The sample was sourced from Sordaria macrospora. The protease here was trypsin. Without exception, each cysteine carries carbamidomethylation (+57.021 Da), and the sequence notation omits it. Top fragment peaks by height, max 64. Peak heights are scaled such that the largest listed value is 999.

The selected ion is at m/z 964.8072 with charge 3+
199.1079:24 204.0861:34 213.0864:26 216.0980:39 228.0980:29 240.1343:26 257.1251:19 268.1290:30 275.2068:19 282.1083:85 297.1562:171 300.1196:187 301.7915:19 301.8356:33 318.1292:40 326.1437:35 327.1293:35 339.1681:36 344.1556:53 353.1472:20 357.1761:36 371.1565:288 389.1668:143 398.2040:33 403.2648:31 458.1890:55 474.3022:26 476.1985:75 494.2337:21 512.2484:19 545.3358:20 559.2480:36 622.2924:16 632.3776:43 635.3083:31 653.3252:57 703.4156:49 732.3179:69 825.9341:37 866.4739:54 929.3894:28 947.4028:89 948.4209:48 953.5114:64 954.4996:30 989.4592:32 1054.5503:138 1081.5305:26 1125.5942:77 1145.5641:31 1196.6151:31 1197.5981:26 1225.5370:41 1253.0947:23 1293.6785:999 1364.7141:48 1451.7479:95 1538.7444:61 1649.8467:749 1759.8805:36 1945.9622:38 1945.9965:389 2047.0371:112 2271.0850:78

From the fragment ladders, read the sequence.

The neutral mass calculated from the precursor m/z 964.8072 and charge 3+ is 2891.400 Da.

Stepping through the y ions from the C-terminus, beginning from water plus a proton (19.018):
y2 275.2068: +256.1890 = a mass that would fit K + K
y 403.2648: +128.0580 = a gap that could be Q, or A + G
y 474.3022: +71.0374 = A
y 545.3358: +71.0336 = A
y 632.3776: +87.0418 = S
y 703.4156: +71.0380 = A
y 866.4739: +163.0583 = Y
y 953.5114: +87.0375 = S
y 1054.5503: +101.0389 = T
y 1125.5942: +71.0439 = A
y 1196.6151: +71.0209 = A
y 1293.6785: +97.0634 = P
y 1364.7141: +71.0356 = A
y 1451.7479: +87.0338 = S
y 1649.8467: +198.0988 = a gap that could be P + T
y 1945.9965: +296.1498 = an open gap
y 2047.0371: +101.0406 = T
The gap from the last y ion to the whole peptide (MH+) is 845.37, which corresponds to an open gap

b fragments, read from the N-terminus, starting with one proton (1.007):
b 318.1292: +317.1219 = a gap that could be M + W
b 389.1668: +71.0376 = A
b 476.1985: +87.0317 = S
b 732.3179: +256.1194 = a mass that would fit Q + Q
b 947.4028: +215.0849 = a gap that could be N + T, or Q + S

The complement of y 2047.0371 lies 114.06 from b 732.3179: N

These steps get as far as [317.1219]AS[256.1194]NT[296.1498][198.0988]SAPAATSYASAA[128.0580][256.1890], leaving the gaps open.

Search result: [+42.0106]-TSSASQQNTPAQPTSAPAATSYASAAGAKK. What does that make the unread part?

317.1219: [+42.0106]-TSS, 317.122 by calculation
256.1194: QQ, 256.117 by calculation
296.1498: PAQ, 296.148 by calculation
198.0988: PT, 198.100 by calculation
128.0580: GA, 128.059 by calculation
256.1890: KK, 256.190 by calculation
Its calculated mass is 2891.390 Da, and the precursor gives 2891.400.

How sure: 99%
Peak identities: 199.1079 = int TP; 213.0864 = b2-H2O; 216.0980 = int SQ; 240.1343 = int APA; 257.1251 = int QQ; 275.2068 = y2; 297.1562 = int PAQ; 300.1196 = b3-H2O; 318.1292 = b3; 326.1437 = int SQQ-H2O; 344.1556 = int SQQ; 357.1761 = int PTSA; 371.1565 = b4-H2O; 389.1668 = b4; 398.2040 = int TPAQ; 403.2648 = y4; 458.1890 = b5-H2O; 474.3022 = y5; 476.1985 = b5; 545.3358 = y6; 632.3776 = y7; 703.4156 = y8; 732.3179 = b7; 866.4739 = y9; 929.3894 = b9-H2O; 947.4028 = b9; 953.5114 = y10; 1054.5503 = y11; 1125.5942 = y12; 1196.6151 = y13; 1225.5370 = b12-H2O; 1293.6785 = y14; 1364.7141 = y15; 1451.7479 = y16; 1649.8467 = y18; 1759.8805 = y19-H2O; 1945.9965 = y21; 2047.0371 = y22